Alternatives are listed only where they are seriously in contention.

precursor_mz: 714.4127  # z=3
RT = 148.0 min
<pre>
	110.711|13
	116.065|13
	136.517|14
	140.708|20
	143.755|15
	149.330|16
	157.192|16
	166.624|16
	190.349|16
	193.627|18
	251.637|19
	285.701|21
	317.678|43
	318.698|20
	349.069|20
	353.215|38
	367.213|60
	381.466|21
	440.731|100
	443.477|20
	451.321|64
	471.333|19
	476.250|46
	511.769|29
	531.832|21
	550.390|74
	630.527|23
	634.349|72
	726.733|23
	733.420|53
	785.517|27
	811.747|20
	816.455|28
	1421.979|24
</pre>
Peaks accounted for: y1 +K(tmtpro) (451.321), y2 +V (550.390), b3 +(tmtpro)-SQN (634.349), b4 +V (733.420), b5-CH4SO (816.455)
Call: (tmtpro)-SQNVM(ox)AAASIANIVK(tmtpro), 90%
Monoisotopic mass: 2140.2171 Da | Matched intensity: 28% | Cleavages seen: 4 of 14 | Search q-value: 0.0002 | From protein: T-complex protein 1 subunit alpha (Tcp1, P11983) | Position in protein: 19-33 | Species: Mus musculus

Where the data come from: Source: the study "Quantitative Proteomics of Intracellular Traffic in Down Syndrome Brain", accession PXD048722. Taxonomy: Mus musculus. Experimental condition: strain: Ts65Dn x B6C3F1 offspring; material: cerebral cortex synaptic fraction; extract: Triton-insoluble synaptic fraction. Peptides were produced with trypsin as the protease. What were the spectra measured on? Orbitrap Fusion.